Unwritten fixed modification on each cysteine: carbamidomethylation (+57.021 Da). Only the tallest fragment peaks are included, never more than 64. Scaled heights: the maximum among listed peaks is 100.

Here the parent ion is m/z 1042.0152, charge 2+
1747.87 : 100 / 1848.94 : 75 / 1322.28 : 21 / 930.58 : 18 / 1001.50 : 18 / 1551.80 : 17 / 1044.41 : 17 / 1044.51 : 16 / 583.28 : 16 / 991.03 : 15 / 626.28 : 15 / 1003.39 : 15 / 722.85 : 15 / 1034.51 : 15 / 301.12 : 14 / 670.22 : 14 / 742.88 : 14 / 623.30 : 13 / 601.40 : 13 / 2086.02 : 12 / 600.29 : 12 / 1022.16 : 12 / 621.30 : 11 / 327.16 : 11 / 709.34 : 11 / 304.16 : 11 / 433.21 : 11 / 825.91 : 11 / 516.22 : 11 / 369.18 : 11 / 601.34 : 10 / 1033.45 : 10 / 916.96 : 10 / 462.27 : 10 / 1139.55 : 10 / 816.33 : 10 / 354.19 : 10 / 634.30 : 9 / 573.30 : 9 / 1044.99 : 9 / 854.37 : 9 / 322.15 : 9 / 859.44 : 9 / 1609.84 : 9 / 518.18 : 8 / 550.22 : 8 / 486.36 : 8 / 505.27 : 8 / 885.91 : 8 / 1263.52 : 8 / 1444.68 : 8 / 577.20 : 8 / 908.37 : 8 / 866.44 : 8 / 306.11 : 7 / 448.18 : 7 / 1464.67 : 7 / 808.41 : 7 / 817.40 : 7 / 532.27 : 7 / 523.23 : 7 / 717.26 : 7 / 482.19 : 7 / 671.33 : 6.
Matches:
#1 AYTPVSSDDDQGFVDLIIK (fairly confident, 90%)
Modifications: none
Mass error: +0.1 ppm
Share of listed intensity explained: 30%
Cleavages seen: 6 of 18
Protein: NADH-cytochrome b5 reductase 2 (Cyb5r2, Q3KNK3)
Position in protein: 68-86
Species: Mus musculus
Neutral mass: 2082.016 Da
Order taken from the database: A1-Y2, S6-V14, L16-K19
Fragment assignments: 1747.87: y16, 1848.94: y17, 301.12: internal DQG, 601.40: y5, 304.16: internal GFV, 433.21: b4, 825.91: y15²⁺, 486.36: y4, 817.40: y15-NH3²⁺, 532.27: b5

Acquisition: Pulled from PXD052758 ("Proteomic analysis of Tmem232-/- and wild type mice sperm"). The sample analysed here came from Mus musculus. Enzyme used for proteolysis: trypsin. MS used: timsTOF Pro. Processing: isotope clusters collapsed and converted to charge 1; other peaks left as measured.